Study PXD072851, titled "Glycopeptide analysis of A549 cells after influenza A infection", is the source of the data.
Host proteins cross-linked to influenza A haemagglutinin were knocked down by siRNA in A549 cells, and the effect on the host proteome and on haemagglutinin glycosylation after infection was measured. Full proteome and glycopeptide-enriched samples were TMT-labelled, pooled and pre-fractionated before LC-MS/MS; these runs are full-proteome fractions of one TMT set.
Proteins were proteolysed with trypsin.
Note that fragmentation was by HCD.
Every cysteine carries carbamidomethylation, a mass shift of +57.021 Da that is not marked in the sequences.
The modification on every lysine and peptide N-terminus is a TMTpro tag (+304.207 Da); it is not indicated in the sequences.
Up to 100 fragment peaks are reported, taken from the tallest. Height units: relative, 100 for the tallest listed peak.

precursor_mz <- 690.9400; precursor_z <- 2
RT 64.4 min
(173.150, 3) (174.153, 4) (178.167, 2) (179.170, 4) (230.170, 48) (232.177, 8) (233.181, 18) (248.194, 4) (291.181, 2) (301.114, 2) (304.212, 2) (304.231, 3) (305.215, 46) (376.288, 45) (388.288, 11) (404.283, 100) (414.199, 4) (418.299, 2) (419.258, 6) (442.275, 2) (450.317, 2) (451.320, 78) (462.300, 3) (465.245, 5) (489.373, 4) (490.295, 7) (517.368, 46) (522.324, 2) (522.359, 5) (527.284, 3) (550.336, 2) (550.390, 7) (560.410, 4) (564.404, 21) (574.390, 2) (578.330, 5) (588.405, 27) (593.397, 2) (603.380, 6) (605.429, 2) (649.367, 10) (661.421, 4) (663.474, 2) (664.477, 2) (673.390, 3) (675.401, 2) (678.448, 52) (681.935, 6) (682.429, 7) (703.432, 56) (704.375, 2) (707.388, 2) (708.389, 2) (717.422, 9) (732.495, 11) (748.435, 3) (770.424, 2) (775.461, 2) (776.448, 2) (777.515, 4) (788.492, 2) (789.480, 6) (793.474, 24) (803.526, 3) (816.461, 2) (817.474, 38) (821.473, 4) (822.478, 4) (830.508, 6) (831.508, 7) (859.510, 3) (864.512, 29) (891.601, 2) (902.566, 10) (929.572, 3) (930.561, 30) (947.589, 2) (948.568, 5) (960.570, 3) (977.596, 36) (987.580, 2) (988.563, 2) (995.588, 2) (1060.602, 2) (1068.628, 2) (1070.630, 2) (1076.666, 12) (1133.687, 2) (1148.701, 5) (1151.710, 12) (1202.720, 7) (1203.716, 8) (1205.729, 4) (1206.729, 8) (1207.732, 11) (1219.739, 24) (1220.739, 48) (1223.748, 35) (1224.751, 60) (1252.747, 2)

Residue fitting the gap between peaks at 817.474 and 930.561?
That is a gap of 113.087, so it matches leucine or isoleucine (L/I) (residue mass 113.084).

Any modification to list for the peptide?
No reportable modification.

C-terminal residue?
Lysine, symbol K.

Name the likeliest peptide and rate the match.
VLADNLK
Confidence in the match: near certain

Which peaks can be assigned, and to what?
* 404.283 = b1
* 451.320 = y1
* 703.432 = b4
* 678.448 = y3
* 305.215 = whole tag
* 517.368 = b2
* 376.288 = a1
* 817.474 = b5
* 977.596 = y6
* 930.561 = b6
* 864.512 = y5
* 588.405 = b3
* 793.474 = y4
* 564.404 = y2
* 902.566 = a6
* 682.429 = precursor-17^2
* 789.480 = a5
* 681.935 = precursor-18^2
* 661.421 = y3-17
* 414.199 = int(LADN)
* 489.373 = a2
* 560.410 = a3
* 960.570 = y6-17
* 776.448 = y4-17
* 775.461 = y4-18
* 301.114 = int(ADN)

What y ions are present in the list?
y1, y2, y3, y4, y5 and y6.

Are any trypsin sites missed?
Missed sites: 0.

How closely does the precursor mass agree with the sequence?
Since the calculated m/z is 690.9389, the error works out to +1.5 ppm.

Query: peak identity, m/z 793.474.
That peak, m/z 793.474, is y4: the last 4 residues (DNLK), charge 1+.